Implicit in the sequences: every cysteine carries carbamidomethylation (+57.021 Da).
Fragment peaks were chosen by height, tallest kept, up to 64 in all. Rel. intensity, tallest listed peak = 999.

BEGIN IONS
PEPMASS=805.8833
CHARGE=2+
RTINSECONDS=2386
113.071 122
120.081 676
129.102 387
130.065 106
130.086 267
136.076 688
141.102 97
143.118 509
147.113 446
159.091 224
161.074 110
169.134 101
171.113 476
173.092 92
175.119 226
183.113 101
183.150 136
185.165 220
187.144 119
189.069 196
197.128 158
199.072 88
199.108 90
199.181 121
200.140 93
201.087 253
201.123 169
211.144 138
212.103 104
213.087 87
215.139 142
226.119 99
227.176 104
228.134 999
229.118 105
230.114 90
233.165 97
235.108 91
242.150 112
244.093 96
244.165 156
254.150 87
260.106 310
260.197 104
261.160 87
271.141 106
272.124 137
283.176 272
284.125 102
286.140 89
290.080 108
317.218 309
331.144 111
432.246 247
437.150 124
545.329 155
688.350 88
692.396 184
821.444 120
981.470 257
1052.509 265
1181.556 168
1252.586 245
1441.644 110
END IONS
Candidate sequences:
- AVGMAEACEFLDGIK - 0.99
Mods: only the fixed ones; Molecular formula: C69H111N17O23S2; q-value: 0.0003; Measured neutral mass: 1609.752 Da; Residues the ladder does not order: A1-V2
Labelled peaks: 147.113: y1 | 260.197: y2 | 317.218: y3 | 432.246: y4 | 545.329: y5 | 692.396: y6 | 821.444: y7 | 981.470: y8 | 1052.509: y9 | 1181.556: y10 | 1252.586: y11 | 171.113: b2 | 228.134: b3 | 129.102: y1-H2O | 130.086: y1-NH3 | 143.118: a2 | 200.140: a3 | 161.074: internal GM-CO | 173.092: internal AE-CO | 189.069: internal GM | 201.087: internal AE | 201.123: internal LD-CO | 229.118: internal LD | 233.165: internal FL-CO | 260.106: internal GMA | 261.160: internal FL | 272.124: internal AEA | 286.140: internal LDG | 290.080: internal CE | 437.150: internal CEF | 120.081: imm F

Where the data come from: The digesting enzyme was trypsin. Spectra were recorded on Q Exactive using HCD fragmentation.